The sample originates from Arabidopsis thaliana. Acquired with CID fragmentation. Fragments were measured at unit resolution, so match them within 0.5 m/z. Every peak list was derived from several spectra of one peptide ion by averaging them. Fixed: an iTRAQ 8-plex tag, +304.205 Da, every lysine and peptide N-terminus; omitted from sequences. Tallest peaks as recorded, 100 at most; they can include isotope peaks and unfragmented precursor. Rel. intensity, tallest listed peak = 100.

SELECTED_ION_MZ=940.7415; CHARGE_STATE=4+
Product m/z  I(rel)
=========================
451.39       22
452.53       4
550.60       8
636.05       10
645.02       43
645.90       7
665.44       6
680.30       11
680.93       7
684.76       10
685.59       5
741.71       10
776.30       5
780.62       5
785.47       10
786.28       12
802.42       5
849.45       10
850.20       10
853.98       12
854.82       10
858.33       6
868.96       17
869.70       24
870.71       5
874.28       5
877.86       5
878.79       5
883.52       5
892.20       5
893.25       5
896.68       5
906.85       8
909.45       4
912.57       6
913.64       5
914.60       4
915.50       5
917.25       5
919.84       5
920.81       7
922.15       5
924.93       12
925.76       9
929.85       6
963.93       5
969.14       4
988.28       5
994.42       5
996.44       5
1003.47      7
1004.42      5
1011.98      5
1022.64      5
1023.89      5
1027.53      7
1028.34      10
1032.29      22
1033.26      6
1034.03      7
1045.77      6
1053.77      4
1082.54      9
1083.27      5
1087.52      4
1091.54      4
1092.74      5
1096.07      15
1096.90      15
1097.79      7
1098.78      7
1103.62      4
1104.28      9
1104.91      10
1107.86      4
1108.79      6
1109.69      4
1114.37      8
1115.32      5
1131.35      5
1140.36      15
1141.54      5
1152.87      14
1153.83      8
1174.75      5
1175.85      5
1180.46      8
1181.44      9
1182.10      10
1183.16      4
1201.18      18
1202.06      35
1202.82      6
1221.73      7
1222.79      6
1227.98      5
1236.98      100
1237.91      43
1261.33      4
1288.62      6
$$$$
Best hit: IEYSDPVLFLDTGIWHPLAPTM(ox)YDDVK
Estimated probability: 0.99
Modified residues: oxidation on M22
Elemental formula: C161[13C]14H263N37[15N]2O50S
Explained intensity: 35%
Backbone bonds with an ion: 11 of 26
Residues whose order the peaks leave open: I1-D5, P6-L8, F9-L10, G13-W15, P17-L18, P20-D24, D25-V26
Assigned peaks: y1 (451.39), y1 M+1 (452.53), y8^2+ (645.02), y3 (665.44), y9^2+ (680.30), y11^2+ (785.47), y12^2+ (853.98), b13-H2O^2+ (868.96), b5 (912.57), y15^2+ (1032.29), y16^2+ (1082.54), b16^2+ (1096.07), y17^2+ (1140.36), b18^2+ (1201.18), b8 (1221.73), b8 M+1 (1222.79), b19^2+ (1236.98), y8 (1288.62)